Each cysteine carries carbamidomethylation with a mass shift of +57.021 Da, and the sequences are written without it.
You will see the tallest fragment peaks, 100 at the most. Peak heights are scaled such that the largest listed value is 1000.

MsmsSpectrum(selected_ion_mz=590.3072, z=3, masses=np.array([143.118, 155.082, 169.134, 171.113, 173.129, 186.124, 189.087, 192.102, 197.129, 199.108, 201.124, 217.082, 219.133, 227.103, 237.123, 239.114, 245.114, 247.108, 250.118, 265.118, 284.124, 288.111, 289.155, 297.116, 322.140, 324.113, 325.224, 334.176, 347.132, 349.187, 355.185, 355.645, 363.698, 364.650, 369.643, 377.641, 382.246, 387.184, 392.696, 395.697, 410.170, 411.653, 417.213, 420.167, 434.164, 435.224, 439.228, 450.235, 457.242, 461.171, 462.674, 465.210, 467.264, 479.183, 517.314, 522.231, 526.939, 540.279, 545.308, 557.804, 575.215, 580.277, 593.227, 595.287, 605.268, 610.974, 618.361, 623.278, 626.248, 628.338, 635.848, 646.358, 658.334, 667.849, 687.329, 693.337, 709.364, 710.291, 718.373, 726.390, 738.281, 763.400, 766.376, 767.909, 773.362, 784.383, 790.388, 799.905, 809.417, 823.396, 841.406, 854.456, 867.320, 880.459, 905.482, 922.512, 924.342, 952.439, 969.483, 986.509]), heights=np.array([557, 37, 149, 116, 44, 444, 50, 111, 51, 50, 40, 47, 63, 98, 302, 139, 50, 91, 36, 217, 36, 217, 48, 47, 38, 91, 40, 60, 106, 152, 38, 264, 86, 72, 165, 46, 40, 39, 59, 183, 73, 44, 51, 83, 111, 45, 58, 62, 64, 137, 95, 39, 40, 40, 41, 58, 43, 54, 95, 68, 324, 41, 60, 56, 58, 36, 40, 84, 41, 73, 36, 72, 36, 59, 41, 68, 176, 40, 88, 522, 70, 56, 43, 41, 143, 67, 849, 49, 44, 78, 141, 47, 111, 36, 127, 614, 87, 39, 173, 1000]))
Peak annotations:
ion	m/z
a2	143.118
b2	171.113
int TYG	322.140
int KPV	325.224
b3	334.176
int YGK	349.187
y7-CH4SO^2	363.698
int GKPV	382.246
y7-NH3^2	387.184
y7^2	395.697
b4-H2O	417.213
b4	435.224
int TYGK	450.235
y10^2	557.804
b5-H2O	580.277
y12-CH4SO^2	635.848
int PGRVTM[Oxidation]	658.334
y12^2	667.849
y6	693.337
y13-H2O^2	709.364
y13^2	718.373
y7-CH4SO	726.390
b7-NH3	766.376
y14-CH4SO^2	767.909
y7-NH3	773.362
y7	790.388
y14^2	799.905
b8	880.459
y9-CH4SO	922.512
y9-NH3	969.483
y9	986.509
Suggested sequence: GLYTYGKPVPGRVTM[Oxidation]N 99%
Modifications: oxidation on M15; Formula: C79H125N21O23S; Intensity explained: 48%; Cleavages seen: 8 of 15; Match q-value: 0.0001; Protein: Alpha-2-macroglobulin (A2M, Q7SIH1); Protein positions: 252-267; Observed mass: 1767.900 Da

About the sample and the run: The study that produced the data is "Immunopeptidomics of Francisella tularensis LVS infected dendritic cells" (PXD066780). The workflow contained no protease digestion step. Acquisition instrument: Q Exactive.